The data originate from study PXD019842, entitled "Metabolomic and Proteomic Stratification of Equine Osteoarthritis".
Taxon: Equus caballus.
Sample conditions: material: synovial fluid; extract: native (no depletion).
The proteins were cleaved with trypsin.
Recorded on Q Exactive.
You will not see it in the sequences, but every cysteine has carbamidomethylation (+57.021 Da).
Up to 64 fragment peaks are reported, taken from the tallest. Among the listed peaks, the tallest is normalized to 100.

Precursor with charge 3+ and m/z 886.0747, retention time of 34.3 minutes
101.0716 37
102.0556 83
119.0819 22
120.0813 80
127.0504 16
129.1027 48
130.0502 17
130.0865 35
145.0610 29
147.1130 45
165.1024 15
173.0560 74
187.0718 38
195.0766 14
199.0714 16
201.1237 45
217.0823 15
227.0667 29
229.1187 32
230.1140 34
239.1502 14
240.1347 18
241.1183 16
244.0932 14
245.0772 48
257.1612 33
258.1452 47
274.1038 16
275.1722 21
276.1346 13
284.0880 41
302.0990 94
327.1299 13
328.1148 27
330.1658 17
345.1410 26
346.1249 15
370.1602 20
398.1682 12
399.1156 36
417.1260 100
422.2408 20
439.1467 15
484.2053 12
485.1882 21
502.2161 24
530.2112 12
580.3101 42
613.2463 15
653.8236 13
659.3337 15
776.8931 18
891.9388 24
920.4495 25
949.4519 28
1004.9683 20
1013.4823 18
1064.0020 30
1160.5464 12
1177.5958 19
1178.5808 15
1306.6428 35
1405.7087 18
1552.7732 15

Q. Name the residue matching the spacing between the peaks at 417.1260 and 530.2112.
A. Observed difference: 113.0852. Matching residue: leucine or isoleucine (L/I). Residue mass: 113.0841.

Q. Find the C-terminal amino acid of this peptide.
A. K (lysine).

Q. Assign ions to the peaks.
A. 147.1130 is y(1) +K, 275.1722 is y(2) +Q, 422.2408 is y(3) +F, 580.3101 is y(5) +GT, 920.4495 is y(9), 1177.5958 is y(11) +TR, 1306.6428 is y(12) +E, 653.8236 is y(12)++, 1405.7087 is y(13) +V, 1552.7732 is y(14) +F, 776.8931 is y(14)++, 891.9388 is y(16)++ +TE, 949.4519 is y(17)++ +D, 1013.4823 is y(18)++ +Q, 1064.0020 is y(19)++ +T, 173.0560 is b(2) +DG, 302.0990 is b(3) +E, 417.1260 is b(4) +D, 530.2112 is b(5) +L, 129.1027 is y(1)-H2O, 130.0865 is y(1)-NH3, 257.1612 is y(2)-H2O, 258.1452 is y(2)-NH3, 1004.9683 is y(18)-NH3++, 284.0880 is b(3)-H2O, 399.1156 is b(4)-H2O, 613.2463 is b(6)-H2O, 145.0610 is a(2), 274.1038 is a(3), 502.2161 is a(5), 187.0718 is internal GE, 199.0714 is internal DT-H2O, 201.1237 is internal DL-CO, 217.0823 is internal DT, 227.0667 is internal ED-H2O, 229.1187 is internal DL, 230.1140 is internal TQ, 244.0932 is internal QD, 245.0772 is internal ED, 276.1346 is internal FQ, 327.1299 is internal TQD-H2O, 328.1148 is internal DTE-H2O, 330.1658 is internal DLT, 345.1410 is internal TQD, 346.1249 is internal DTE, 398.1682 is internal PAGDG, 101.0716 is immonium Q, 102.0556 is immonium E, 120.0813 is immonium F

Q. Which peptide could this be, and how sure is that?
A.
1) DGEDLTQDTEFVETRPAGDGTFQK - 99%

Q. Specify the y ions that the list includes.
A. y1, y2, y3, y5, y9, y11, y12, y13, y14, y16, y17, y18 and y19.

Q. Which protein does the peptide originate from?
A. Ig-like domain-containing protein (F7AH72), residues 321 to 344; the same sequence is also encoded elsewhere (other genes: 8).

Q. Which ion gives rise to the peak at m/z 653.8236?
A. The annotation at m/z 653.8236 is y(12)++, which stands for the last 12 residues (ETRPAGDGTFQK), charge 2+.